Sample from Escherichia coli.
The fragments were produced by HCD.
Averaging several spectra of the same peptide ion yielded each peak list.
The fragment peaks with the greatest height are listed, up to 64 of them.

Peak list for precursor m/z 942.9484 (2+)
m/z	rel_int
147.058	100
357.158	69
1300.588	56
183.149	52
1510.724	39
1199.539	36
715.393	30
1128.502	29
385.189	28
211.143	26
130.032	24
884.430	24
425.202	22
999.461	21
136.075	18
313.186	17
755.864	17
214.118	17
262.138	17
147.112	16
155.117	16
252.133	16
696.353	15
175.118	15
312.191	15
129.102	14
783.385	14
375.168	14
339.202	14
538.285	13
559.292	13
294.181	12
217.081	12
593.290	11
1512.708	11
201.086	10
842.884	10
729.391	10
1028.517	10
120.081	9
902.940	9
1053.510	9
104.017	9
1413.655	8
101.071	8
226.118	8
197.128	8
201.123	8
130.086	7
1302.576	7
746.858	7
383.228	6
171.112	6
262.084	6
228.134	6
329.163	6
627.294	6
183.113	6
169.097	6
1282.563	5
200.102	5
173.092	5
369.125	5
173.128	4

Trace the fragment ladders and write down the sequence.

The precursor appears at m/z 942.9484 with charge 2+; its neutral mass is 1883.882 Da.

y-ion series, C-terminus onward, starting at 19.018 (water plus a proton):
y1 147.112: +128.094 = K
y2 262.138: +115.026 = D
y3 425.202: +163.064 = Y
y4 538.285: +113.083 = L/I
y6 696.353: +158.068 = a gap, perhaps A + S, or G + T
y7 783.385: +87.032 = S
y8 884.430: +101.045 = T
y9 999.461: +115.031 = D
y10 1128.502: +129.041 = E
y11 1199.539: +71.037 = A
y12 1300.588: +101.049 = T
y14 1510.724: +210.136 = a gap, perhaps L/I + P
Subtract the last y ion from the whole peptide (MH+): 374.17 = a gap, left open

Series: b; read from: N-terminus; start: a proton (1.007):
b2 201.123: +200.116 = a gap, perhaps L/I + S, or T + V
b ion 375.168: +174.045 = a gap, perhaps A + C, or S + S

Combined: {200.116}{174.045}{210.136}TAEDTS{158.068}LYDK. These steps give only the mass of each gap. Leu and Ile weigh the same, so both are written L.

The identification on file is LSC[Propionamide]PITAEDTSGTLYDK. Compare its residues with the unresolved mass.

LS weighs 200.116, for the gap of 200.116.
C[Propionamide] weighs 174.046, for the gap of 174.045.
PI weighs 210.137, for the gap of 210.136.
GT weighs 158.069, for the gap of 158.068.
The peptide's calculated mass is 1883.882 Da.

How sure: secure
Identified fragments: y1-H2O at 129.102, y1-NH3 at 130.086, imm Y at 136.075, y1 at 147.112, TA internal at 173.092, a2 at 173.128, b2-H2O at 183.113, PI-CO internal at 183.149, AE internal at 201.086, b2 at 201.123, PI internal at 211.143, DT internal at 217.081, SC[Propionamide] internal at 262.084, y2 at 262.138, PIT-H2O internal at 294.181, PIT internal at 312.191, b3-H2O at 357.158, b3 at 375.168, PITA internal at 383.228, C[Propionamide]PI internal at 385.189, y3 at 425.202, y4 at 538.285, PITAED internal at 627.294, y6 at 696.353, y14-H2O++ at 746.858, y14++ at 755.864, y7 at 783.385, y15++ at 842.884, y8 at 884.430, y9 at 999.461, y10 at 1128.502, y11 at 1199.539, y12 at 1300.588, y14 at 1510.724